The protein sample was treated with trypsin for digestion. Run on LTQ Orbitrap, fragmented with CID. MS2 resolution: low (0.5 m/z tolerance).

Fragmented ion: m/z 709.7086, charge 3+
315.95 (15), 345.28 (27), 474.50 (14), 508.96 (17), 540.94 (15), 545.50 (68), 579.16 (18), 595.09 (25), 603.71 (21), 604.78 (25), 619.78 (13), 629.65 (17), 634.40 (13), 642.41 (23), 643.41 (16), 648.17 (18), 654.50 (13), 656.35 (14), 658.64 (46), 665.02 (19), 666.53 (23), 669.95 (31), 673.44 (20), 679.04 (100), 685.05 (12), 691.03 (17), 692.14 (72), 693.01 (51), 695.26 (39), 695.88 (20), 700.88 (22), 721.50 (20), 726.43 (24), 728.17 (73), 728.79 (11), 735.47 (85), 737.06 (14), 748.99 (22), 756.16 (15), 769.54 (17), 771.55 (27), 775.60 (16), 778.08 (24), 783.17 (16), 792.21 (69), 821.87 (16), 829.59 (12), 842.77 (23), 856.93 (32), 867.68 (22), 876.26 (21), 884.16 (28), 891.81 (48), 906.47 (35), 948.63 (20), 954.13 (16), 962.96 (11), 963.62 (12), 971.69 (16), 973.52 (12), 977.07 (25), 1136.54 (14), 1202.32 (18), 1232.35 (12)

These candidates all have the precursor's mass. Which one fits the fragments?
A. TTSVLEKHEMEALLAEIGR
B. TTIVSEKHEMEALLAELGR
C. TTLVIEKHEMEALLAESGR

TTIVSEKHEMEALLAELGR, candidate B. A count of matched b and y ions gives 18 for A, 21 for B and 10 for C.

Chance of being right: 0.99
Assignments:
345.28  y3
474.50  y4
545.50  y5
658.64  y6
771.55  y7
842.77  y8
971.69  y9
685.05  y12(2+)
748.99  y13(2+)
856.93  y15(2+)
906.47  y16(2+)
579.16  b10(2+)
679.04  b12(2+)
735.47  b13(2+)
792.21  b14(2+)
948.63  b17(2+)
977.07  b18(2+)
669.95  b12-18(2+)
783.17  b14-18(2+)